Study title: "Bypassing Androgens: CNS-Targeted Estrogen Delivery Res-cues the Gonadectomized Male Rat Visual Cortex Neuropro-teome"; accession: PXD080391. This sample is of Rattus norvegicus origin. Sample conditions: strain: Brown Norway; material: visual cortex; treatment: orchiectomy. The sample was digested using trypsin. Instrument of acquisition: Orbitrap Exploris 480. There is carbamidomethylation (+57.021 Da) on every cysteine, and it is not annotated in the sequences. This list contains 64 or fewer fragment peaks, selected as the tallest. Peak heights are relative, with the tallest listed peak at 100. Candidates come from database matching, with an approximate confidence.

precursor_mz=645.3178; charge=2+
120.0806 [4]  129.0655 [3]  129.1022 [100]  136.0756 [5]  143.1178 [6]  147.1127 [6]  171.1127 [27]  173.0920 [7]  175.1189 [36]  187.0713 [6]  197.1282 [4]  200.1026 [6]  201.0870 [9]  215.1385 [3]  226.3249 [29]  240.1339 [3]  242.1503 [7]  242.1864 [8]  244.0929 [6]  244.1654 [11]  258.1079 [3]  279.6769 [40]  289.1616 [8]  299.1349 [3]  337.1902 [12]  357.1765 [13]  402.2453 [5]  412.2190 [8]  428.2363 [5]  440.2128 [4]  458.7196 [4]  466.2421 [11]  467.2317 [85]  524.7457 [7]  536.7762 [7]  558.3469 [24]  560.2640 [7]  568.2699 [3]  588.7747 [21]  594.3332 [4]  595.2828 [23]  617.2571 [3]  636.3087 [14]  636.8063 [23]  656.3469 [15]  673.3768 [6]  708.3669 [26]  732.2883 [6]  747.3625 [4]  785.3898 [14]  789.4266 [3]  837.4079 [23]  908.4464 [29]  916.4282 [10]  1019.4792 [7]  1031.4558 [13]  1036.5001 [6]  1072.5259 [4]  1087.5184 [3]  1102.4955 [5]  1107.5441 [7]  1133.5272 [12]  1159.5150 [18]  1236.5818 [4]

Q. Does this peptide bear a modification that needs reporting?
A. No, none to report.

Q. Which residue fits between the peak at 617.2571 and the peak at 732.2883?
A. Subtraction gives 115.0312, which matches the residue mass of aspartate (D) (115.0269).

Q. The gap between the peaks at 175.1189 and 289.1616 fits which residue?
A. It works out to 114.0427, which fits asparagine (N) (residue mass 114.0429).

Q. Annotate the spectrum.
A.
* 175.1189 = y1
* 289.1616 = y2
* 558.3469 = y4
* 673.3768 = y5
* 337.1902 = y5 2+
* 467.2317 = y7 2+
* 524.7457 = y8 2+
* 560.2640 = y9 2+
* 588.7747 = y10 2+
* 171.1127 = b2
* 242.1503 = b3
* 357.1765 = b4
* 617.2571 = b6
* 732.2883 = b7
* 428.2363 = y3-NH3
* 656.3469 = y5-NH3
* 785.3898 = y6-NH3
* 916.4282 = y7-NH3
* 458.7196 = y7-NH3 2+
* 1031.4558 = y8-NH3
* 1102.4955 = y9-NH3
* 1159.5150 = y10-NH3
* 143.1178 = a2
* 636.3087 = precursor-H2O 2+
* 636.8063 = precursor-NH3 2+
* 129.0655 = int(GA)
* 187.0713 = int(AD)
* 244.0929 = int(GAD)

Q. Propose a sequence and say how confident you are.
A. LGADMEDLRNR [99%]
Further peaks fit a co-eluting peptide: LKQAKEEAQAEIEQYR (3+), giving b2 242.1864, y3 466.2421, y4 595.2828, y5 708.3669, y6 837.4079, y7 908.4464, y8 1036.5001, y9 1107.5441, y10 1236.5818